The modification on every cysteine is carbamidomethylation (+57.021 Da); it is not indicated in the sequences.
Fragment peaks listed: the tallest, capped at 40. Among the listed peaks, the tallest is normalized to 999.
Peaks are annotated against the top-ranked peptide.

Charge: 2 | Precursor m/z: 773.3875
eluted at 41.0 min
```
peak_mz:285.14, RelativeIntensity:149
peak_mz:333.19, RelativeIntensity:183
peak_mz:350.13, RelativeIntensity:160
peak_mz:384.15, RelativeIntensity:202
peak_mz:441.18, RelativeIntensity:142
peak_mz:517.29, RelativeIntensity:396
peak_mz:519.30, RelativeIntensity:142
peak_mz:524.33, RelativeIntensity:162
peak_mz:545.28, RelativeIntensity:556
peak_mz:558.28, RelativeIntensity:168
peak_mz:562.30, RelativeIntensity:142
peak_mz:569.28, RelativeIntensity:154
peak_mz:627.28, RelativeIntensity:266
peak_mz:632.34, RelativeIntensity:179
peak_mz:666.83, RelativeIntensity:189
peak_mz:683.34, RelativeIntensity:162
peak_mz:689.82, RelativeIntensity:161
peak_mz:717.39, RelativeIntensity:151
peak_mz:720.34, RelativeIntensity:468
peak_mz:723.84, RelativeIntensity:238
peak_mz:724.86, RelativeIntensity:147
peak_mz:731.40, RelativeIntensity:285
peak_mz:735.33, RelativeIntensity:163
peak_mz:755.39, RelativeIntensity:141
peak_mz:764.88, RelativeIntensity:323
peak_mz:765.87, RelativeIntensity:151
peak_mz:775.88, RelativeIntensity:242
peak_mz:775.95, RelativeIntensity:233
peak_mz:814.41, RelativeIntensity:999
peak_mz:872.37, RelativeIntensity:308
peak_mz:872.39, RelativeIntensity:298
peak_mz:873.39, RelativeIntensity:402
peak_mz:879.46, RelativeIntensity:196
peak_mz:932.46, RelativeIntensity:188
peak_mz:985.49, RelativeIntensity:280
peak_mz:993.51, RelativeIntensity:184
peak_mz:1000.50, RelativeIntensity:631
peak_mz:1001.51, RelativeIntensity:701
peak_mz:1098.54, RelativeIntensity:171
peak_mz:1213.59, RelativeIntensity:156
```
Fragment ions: y2+ +WK at 333.19, y6+ at 735.33, y7+ +H at 872.39, y8+ +I at 985.49, y11++ +AYL at 666.83, y12++ +N at 723.84, b10+ at 1098.54, b11+ +D at 1213.59, prec-NH3++ at 764.88
Sequence: VNAYLIHDTADWK [almost certain]
Molecular formula: C71H104N18O21 | Precursor error: -1.2 ppm | Cleavages seen: 7 of 12 | Protein match: Non-lysosomal glucosylceramidase (GBA2, Q9HCG7) | Organism: Homo sapiens | Neutral mass: 1544.760 Da

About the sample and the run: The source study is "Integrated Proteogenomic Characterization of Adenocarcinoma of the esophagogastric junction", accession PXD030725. Taxonomy: Homo sapiens. Experimental condition: material: esophagogastric junction tissue. The digesting enzyme was trypsin. MS used: autoflex.